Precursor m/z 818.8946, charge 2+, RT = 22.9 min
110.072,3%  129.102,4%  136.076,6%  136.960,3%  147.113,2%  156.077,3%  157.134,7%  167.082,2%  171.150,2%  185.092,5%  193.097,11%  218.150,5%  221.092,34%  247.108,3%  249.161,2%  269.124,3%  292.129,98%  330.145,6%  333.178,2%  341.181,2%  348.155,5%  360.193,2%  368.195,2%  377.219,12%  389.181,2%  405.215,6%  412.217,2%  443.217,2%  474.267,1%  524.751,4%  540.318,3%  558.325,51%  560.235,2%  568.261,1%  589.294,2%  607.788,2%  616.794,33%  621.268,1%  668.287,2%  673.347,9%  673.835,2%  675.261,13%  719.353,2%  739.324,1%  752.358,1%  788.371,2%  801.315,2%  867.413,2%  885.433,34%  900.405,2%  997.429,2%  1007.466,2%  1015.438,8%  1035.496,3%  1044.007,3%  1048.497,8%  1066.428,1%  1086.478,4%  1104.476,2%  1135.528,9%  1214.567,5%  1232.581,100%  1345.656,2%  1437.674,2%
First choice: GYAIPSYPDDPKDAK
Estimated confidence: near certain
Competing matches: none in contention
Monoisotopic mass: 1635.7781 Da
Precursor error: -2.1 ppm
Intensity explained: 87%
Bonds covered: 12 of 14
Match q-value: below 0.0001
From protein: Isocitrate dehydrogenase [NADP] (Celly_0015, F0RFA8)
Position in protein: 102-116
Stretches of unproven order: G1-Y2, P11-K12
Explained peaks: 1232.581 (y11), 292.129 (b3), 558.325 (y5), 221.092 (b2), 885.433 (y8), 616.794 (y11++), 675.261 (internal PSYPDD), 377.219 (a4), 193.097 (a2), 673.347 (y6), 1135.528 (y10), 1048.497 (y9), 405.215 (b4), 330.145 (internal PSY-H2O), 136.076 (Imm-Y), 348.155 (internal PSY), 218.150 (y2), 1214.567 (y11-H2O), 185.092 (internal PS), 524.751 (y9++), 129.102 (y1-H2O), 540.318 (y5-H2O), 589.294 (b6), 443.217 (y8++), 333.178 (y3), 788.371 (y7), 668.287 (internal PDDPKD), 147.113 (y1), 341.181 (internal DPK), 560.235 (internal PSYPD), 167.082 (internal PS-H2O), 1345.656 (y12), 607.788 (y11-H2O++), 412.217 (internal PKDA), 867.413 (y8-H2O), 752.358 (b7), 568.261 (y10++)

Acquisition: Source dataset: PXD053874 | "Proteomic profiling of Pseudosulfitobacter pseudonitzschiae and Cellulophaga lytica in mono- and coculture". Species listed for the study: Cellulophaga lytica and Pseudosulfitobacter pseudonitzschiae. Conditions of this sample: material: cells from agar colonies; medium: RMAR agar (1.2% agar). Cleaved with trypsin. The measurements used Orbitrap Exploris 480 as the mass spectrometer and HCD for fragmentation.